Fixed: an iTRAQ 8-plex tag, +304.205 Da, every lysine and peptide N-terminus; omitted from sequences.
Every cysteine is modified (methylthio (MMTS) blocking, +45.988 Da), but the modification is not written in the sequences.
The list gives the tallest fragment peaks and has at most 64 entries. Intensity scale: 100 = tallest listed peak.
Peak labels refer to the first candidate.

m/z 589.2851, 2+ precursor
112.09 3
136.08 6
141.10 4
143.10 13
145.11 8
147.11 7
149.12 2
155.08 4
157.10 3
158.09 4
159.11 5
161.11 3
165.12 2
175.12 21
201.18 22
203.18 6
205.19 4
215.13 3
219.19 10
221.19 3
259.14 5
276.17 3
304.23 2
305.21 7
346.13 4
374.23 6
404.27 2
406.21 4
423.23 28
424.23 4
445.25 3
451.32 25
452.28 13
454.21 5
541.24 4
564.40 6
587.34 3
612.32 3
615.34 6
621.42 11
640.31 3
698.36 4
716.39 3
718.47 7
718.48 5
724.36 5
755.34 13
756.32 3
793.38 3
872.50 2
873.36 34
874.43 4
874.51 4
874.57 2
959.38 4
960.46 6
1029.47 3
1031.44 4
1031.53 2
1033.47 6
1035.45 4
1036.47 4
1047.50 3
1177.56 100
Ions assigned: 175.12 (y1 +R) | 276.17 (y2 +T) | 423.23 (y3 +F) | 724.36 (y6 +SVD) | 454.21 (b1 +C) | 541.24 (b2 +S) | 640.31 (b3 +V) | 755.34 (b4 +D) | 158.09 (y1-NH3) | 259.14 (y2-NH3) | 406.21 (y3-NH3) | 612.32 (a3) | 1177.56 (parent) | 305.21 (intact tag)
Peptide matches:
  CSVDFTR	0.99
Molecular formula: C42[13C]7H80N13[15N]O15S2
Calculated mass: 1176.5574 Da
Error: -1.5 ppm
Explained intensity: 40%
Backbone bonds with an ion: 6 of 6
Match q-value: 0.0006
From protein: Leukotriene A-4 hydrolase (LTA4H, P09960)
Protein's organism: Homo sapiens
Observed mass: 1176.556 Da

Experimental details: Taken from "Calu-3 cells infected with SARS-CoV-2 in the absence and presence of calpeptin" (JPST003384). Sample organism: Homo sapiens. The study examines how the proteome of the human lung adenocarcinoma cell line Calu-3 changes on SARS-CoV-2 infection. Infection was done with and without calpeptin, a cysteine protease inhibitor that acts on the viral protease Mpro and on host cathepsin L and calpain. Each sample was fractionated, apparently by cation exchange, and the fractions were analysed by LC-MS/MS. Sample conditions: strain: Calu-3; material: cells. Digestion was done with trypsin. Acquisition was done on TripleTOF 5600.